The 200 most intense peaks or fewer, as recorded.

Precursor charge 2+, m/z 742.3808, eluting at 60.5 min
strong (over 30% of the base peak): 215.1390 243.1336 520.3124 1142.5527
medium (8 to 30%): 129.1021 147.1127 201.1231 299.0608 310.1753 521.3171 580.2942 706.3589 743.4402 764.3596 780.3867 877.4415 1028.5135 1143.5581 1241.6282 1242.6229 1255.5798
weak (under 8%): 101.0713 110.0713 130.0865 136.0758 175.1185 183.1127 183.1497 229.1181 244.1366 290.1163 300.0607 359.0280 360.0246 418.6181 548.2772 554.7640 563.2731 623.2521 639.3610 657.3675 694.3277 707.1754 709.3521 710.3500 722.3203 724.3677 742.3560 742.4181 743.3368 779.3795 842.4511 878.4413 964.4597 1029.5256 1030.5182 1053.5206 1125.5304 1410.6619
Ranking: unknown
Measured neutral mass: 1482.747 Da

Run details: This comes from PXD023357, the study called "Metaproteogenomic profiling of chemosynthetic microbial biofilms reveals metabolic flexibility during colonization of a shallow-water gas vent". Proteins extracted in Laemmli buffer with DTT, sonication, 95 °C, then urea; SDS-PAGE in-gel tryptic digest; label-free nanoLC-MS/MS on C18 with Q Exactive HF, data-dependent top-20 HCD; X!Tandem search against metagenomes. Peptides were generated by digestion with trypsin.